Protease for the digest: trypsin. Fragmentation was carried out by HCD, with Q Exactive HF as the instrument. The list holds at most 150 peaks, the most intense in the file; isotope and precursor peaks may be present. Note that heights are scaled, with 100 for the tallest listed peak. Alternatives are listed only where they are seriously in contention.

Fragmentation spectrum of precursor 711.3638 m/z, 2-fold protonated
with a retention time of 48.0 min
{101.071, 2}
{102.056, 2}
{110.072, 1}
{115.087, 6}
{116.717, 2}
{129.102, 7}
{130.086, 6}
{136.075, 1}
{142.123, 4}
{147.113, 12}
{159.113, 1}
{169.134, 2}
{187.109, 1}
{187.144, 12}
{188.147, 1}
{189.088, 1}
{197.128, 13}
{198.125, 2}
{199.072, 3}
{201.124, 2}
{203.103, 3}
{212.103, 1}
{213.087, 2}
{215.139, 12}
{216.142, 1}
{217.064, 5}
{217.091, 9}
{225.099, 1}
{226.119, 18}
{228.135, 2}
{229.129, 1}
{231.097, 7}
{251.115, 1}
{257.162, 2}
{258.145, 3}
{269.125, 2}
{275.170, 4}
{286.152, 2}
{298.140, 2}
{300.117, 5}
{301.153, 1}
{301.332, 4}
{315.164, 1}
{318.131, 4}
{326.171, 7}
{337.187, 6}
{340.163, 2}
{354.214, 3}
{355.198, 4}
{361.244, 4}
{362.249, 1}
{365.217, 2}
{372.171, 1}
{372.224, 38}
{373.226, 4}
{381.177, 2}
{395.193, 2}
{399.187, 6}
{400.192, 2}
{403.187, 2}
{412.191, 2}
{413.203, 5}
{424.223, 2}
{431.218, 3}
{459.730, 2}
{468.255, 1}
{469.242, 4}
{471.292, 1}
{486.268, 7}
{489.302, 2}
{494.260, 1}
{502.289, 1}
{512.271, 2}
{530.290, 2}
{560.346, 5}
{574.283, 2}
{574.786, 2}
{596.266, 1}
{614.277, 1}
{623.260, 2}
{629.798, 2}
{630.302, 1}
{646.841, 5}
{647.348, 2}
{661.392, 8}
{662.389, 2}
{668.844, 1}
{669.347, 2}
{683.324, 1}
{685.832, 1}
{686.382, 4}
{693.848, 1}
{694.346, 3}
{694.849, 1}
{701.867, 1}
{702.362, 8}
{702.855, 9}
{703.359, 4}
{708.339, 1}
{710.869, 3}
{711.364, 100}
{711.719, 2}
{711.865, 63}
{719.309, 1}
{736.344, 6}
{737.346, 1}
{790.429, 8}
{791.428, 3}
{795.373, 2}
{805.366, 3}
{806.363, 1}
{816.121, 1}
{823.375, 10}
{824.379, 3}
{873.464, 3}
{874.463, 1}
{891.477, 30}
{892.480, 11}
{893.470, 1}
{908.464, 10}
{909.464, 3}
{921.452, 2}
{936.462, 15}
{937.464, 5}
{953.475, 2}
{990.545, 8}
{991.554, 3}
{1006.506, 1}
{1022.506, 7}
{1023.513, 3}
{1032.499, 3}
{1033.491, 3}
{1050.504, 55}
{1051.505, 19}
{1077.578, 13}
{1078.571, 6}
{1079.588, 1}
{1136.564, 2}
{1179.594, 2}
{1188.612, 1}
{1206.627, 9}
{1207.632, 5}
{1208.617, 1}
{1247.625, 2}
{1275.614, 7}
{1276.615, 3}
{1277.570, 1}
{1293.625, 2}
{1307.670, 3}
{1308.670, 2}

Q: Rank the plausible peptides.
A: ERACYLSINPQK (99%)

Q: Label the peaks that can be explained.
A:
711.364: precursor^2+
711.865: precursor^2+ 13C
1050.504: b9
372.224: y3
1051.505: b9 13C
226.119: int(PQ)
936.462: b8
147.113: y1
823.375: b7
908.464: a8
702.855: precursor-NH3^2+
702.362: precursor-H2O^2+
129.102: y1-H2O
1275.614: b11
486.268: y4
1022.506: a9
130.086: y1-NH3
736.344: b6
937.464: b8 13C
646.841: y11^2+
373.226: y3 13C
469.242: y4-NH3
703.359: precursor-NH3^2+ 13C
275.170: y2
355.198: y3-NH3
686.382: y6
805.366: b7-H2O
258.145: y2-NH3
909.464: a8 13C
1032.499: b9-H2O
1276.615: b11 13C
354.214: y3-H2O
824.379: b7 13C
1023.513: a9 13C
1247.625: a11
198.125: int(PQ-CO)
269.125: b2-NH3
459.730: b8-H2O^2+
403.187: b7-H2O^2+
647.348: y11^2+ 13C
574.283: b10^2+
228.135: int(IN)
412.191: b7^2+
257.162: y2-H2O
102.056: a1
1136.564: y10
340.163: b3-NH3
101.071: imm(Q)
286.152: b2
201.124: int(LS)
623.260: b5
629.798: b11-NH3^2+
574.786: b10^2+ 13C
630.302: b11-NH3^2+ 13C
806.363: b7-H2O 13C
136.075: imm(Y)
737.346: b6 13C
315.164: int(SIN)
468.255: y4-H2O
212.103: int(NP)
Probable second peptide in the scan: ITESVTETAQTIK, charge 2, m/z 710.88; its peaks: b2 215.139, y3 361.244, y4 489.302, y6 661.392, y7 790.429, y8 891.477, y9 990.545, y10 1077.578, y11 1206.627, y12 1307.670